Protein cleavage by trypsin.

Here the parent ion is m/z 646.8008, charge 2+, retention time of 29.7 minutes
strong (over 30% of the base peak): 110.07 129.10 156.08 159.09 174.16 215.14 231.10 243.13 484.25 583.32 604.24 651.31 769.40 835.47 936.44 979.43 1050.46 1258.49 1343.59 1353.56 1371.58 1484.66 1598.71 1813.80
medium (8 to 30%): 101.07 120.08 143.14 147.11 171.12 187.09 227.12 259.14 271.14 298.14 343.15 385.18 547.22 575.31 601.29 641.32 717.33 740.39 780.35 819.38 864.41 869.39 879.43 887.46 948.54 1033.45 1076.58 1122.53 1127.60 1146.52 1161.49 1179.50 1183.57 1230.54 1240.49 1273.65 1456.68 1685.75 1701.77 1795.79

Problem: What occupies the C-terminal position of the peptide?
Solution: Tyrosine, Y.

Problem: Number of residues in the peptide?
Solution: It contains 11 residues.

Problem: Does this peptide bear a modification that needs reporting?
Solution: No, none to report.

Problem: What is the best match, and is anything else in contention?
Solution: {"IEADFIGHNNY": 0.99}

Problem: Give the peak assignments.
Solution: {"1050.46": "y9", "243.13": "b2", "215.14": "a2", "604.24": "y5", "110.07": "immonium H", "979.43": "y8", "864.41": "y7", "1179.50": "y10", "1033.45": "y9-NH3", "717.33": "y6", "120.08": "immonium F", "1161.49": "y10-H2O", "547.22": "y4"}

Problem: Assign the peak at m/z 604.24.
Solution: m/z 604.24 corresponds to y5, i.e. the last 5 residues (GHNNY), charge 1+.

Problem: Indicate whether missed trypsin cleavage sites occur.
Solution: There are none.